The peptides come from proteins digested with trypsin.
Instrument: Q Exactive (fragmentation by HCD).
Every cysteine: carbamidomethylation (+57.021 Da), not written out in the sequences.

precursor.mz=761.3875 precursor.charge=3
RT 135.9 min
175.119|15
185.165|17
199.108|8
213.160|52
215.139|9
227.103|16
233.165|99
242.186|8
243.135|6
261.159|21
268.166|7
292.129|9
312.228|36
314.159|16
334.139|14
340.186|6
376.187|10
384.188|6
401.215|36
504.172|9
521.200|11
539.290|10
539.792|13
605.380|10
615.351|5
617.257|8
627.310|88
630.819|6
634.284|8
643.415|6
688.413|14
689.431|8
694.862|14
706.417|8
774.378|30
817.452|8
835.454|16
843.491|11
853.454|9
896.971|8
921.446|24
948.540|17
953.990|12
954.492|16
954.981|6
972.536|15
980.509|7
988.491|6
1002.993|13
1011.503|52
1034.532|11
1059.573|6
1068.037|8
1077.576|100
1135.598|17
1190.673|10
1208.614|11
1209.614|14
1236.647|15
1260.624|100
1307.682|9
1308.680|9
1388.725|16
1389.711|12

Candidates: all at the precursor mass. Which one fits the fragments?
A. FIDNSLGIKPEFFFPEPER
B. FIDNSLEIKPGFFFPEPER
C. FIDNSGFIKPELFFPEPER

The peptide is FIDNSGFIKPELFFPEPER (C). Matches (b and y ions) = 13 for A, 13 for B and 19 for C.

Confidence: 99%
Marked peaks: y1 at 175.12 | internal PE-CO at 199.11 | internal EL-CO at 215.14 | internal PE at 227.10 | a2 at 233.17 | internal IK at 242.19 | internal EL at 243.14 | b2 at 261.16 | internal SGF at 292.13 | y5 2+ at 314.16 | internal PEL at 340.19 | b3 at 376.19 | y3-NH3 at 384.19 | y3 at 401.22 | b6-NH3 at 617.26 | y5 at 627.31 | y10 2+ at 630.82 | b6 at 634.28 | y11 2+ at 694.86 | y6 at 774.38 | y14 2+ at 853.45 | y15 2+ at 896.97 | y7 at 921.45 | y16 2+ at 953.99 | y16 2+ isotope at 954.49 | y17-NH3 2+ at 1002.99 | y17 2+ at 1011.50 | y8 at 1034.53 | y18 2+ at 1068.04 | y10 at 1260.62 | y11 at 1388.73